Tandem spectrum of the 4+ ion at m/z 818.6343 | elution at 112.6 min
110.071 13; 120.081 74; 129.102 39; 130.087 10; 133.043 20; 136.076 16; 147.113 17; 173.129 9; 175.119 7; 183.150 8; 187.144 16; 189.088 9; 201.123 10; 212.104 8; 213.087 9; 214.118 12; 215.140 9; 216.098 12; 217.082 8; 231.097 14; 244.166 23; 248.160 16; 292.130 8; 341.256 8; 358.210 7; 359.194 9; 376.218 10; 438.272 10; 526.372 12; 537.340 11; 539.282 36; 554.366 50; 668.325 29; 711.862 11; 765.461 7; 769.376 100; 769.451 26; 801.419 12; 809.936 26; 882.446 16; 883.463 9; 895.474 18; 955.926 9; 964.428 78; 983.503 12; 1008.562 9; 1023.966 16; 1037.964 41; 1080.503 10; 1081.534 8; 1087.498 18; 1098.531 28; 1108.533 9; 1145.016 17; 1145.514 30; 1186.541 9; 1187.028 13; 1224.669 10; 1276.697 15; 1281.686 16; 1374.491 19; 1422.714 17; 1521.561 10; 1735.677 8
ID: KIVNVPNTEEDEHFC(cam)DFVDTLTEYQTK, probability 99%
PTMs: carbamidomethylation on C15
Formula: C143H215N35O51S
Error: +1.7 ppm
Explained intensity: 71%
Bonds covered: 13 of 26
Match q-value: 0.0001
Order not fixed by the main ion series: K1-V3, N4-V5, P6-N7, T8-D16, T20-L21
Fragment ions:
110.071 13 [imm. H]; 120.081 74 [imm. F]; 129.102 39 [y1-H2O+]; 130.087 10 [y1-NH3+]; 133.043 20 [imm. C(cam)]; 136.076 16 [imm. Y]; 147.113 17 [y1+]; 173.129 9 [?]; 175.119 7 [?]; 183.150 8 [?]; 187.144 16 [TL-CO internal]; 189.088 9 [DT-CO internal]; 201.123 10 [?]; 212.104 8 [PN internal]; 213.087 9 [TE-H2O internal]; 214.118 12 [VN internal]; 215.140 9 [TL internal]; 216.098 12 [NT internal]; 217.082 8 [DT internal]; 231.097 14 [TE internal]; 244.166 23 [?]; 248.160 16 [y2+]; 292.130 8 [YQ internal]; 341.256 8 [b3+]; 358.210 7 [y3-H2O+]; 359.194 9 [y3-NH3+]; 376.218 10 [y3+]; 438.272 10 [b4-NH3+]; 526.372 12 [a5+]; 537.340 11 [b5-NH3+]; 539.282 36 [y4+]; 554.366 50 [b5+]; 668.325 29 [y5+]; 711.862 11 [?]; 765.461 7 [b7+]; 769.376 100 [y6+]; 769.451 26 [?]; 801.419 12 [?]; 809.936 26 [?]; 882.446 16 [?]; 883.463 9 [?]; 895.474 18 [?]; 955.926 9 [?]; 964.428 78 [b16++]; 983.503 12 [y8+]; 1008.562 9 [?]; 1023.966 16 [?]; 1037.964 41 [b17++]; 1080.503 10 [?]; 1081.534 8 [?]; 1087.498 18 [b18++]; 1098.531 28 [y9+]; 1108.533 9 [?]; 1145.016 17 [b19++]; 1145.514 30 [b19++ isotope]; 1186.541 9 [?]; 1187.028 13 [b20-NH3++]; 1224.669 10 [?]; 1276.697 15 [?]; 1281.686 16 [?]; 1374.491 19 [?]; 1422.714 17 [?]; 1521.561 10 [?]; 1735.677 8 [?]

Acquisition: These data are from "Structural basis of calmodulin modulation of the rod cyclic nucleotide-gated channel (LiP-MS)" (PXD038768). The sample was obtained from Bos taurus. Conditions of this sample: material: rod outer segment membranes. Digestion enzyme: trypsin. Data were collected with HCD fragmentation on Orbitrap Exploris 480.